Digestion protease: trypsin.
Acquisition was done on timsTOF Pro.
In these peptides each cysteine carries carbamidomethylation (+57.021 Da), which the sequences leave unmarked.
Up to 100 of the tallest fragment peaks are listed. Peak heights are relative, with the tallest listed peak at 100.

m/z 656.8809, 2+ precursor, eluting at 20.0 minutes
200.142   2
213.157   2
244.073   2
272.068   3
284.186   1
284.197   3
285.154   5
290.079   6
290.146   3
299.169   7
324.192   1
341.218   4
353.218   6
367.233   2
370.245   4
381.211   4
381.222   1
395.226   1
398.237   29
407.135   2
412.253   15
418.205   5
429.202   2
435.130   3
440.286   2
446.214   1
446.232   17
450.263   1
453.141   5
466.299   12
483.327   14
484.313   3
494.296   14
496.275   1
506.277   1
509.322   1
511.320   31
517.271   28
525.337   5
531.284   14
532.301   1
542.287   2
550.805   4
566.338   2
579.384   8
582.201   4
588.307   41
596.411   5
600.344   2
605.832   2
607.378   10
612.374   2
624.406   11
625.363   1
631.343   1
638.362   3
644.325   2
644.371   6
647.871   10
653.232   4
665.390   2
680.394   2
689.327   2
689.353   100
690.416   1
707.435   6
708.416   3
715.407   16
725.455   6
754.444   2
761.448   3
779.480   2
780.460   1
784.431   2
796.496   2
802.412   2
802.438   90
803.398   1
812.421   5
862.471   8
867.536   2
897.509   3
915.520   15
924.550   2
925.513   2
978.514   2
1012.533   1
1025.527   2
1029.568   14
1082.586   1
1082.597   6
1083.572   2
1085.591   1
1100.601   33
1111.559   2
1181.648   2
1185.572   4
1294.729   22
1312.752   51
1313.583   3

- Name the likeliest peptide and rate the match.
  LVANLLTAAGVDR
Assignment confidence: 99%
Next best: -

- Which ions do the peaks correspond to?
  y7	689.353
y8	802.438
p	1312.752
y6	588.307
y11	1100.601
b5	511.320
b4	398.237
y5	517.271
y4	446.232
y9	915.520
ANLL internal	412.253
y10	1029.568
b5-NH3	494.296
a5	483.327
b6	624.406
p-H2O++	647.871
b6-NH3	607.378
ANL internal	299.169
y11-H2O	1082.597
b7-H2O	707.435
b7	725.455
a6	596.411
VAN internal	285.154
a4	370.245
b4-NH3	381.211
y11++	550.805
NLL internal	341.218
y2	290.146
b3	284.197
y9-H2O	897.509
b7-NH3	708.416
b8	796.496
b2	213.157
y8-H2O	784.431
y12++	600.344
y11-NH3++	542.287
y12-H2O	1181.648
y4-NH3	429.202
b9	867.536
b10	924.550
y11-NH3	1083.572
y10-H2O++	506.277
y10-NH3	1012.533
Probable second peptide in the scan: ECYFAILQDR (2+, m/z 657.81): b2 290.079, y3 418.205, b3 453.141, y4 531.284, y5 644.371, y6 715.407, y7 862.471, y9 1185.572